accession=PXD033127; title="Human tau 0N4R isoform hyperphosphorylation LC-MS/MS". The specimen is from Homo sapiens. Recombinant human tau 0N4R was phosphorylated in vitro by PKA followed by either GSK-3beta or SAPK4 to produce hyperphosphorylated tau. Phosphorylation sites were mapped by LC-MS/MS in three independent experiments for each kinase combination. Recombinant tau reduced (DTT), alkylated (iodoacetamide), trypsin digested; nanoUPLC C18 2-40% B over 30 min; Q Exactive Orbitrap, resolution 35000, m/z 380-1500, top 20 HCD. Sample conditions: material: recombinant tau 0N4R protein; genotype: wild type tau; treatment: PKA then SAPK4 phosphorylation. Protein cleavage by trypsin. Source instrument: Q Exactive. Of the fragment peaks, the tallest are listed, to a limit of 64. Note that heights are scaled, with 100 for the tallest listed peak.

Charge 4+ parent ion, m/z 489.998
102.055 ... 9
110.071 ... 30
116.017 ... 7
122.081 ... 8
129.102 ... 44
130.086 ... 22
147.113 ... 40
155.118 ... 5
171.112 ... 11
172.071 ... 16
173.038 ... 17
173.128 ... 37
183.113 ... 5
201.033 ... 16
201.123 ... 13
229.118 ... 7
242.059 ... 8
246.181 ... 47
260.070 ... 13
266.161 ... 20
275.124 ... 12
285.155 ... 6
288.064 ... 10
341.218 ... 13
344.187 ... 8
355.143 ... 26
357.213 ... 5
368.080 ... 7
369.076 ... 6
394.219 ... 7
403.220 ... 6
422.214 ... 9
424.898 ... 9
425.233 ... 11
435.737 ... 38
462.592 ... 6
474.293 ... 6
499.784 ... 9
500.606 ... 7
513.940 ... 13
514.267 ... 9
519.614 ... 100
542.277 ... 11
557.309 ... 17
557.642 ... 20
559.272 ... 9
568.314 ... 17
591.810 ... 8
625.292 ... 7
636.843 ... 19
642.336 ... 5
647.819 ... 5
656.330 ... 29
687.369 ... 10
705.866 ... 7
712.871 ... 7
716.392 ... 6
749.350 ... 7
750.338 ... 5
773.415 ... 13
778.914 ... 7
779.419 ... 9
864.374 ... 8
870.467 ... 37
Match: C(+39.99)GSLGNIHHKPGGGQVEVK
Conf.: likely
Could also be: none close
Measured neutral mass: 1955.963 Da
Fragment assignments: 147.113: y1, 246.181: y2, 474.293: y4, 716.392: y7, 773.415: y8, 870.467: y9, 435.737: y9 2+, 499.784: y10 2+, 568.314: y11 2+, 636.843: y12 2+, 424.898: y12 3+, 462.592: y13 3+, 500.606: y14 3+, 778.914: y15 2+, 519.614: y15 3+, 557.309: y16 3+, 201.033: b2, 288.064: b3, 129.102: y1-H2O, 130.086: y1-NH3, 357.213: y3-H2O, 116.017: a1, 173.038: a2, 260.070: a3, 171.112: int(LG), 172.071: int(GN), 173.128: int(SL-CO), 183.113: int(SL-H2O), 201.123: int(SL), 229.118: int(VE), 266.161: int(HK), 275.124: int(HH), 285.155: int(LGN), 403.220: int(HHK), 422.214: int(GNIH), 102.055: immonium E, 110.071: immonium H, 425.233: y12 3+ M+1, 557.642: y16 3+ M+1, 779.419: y15 2+ M+1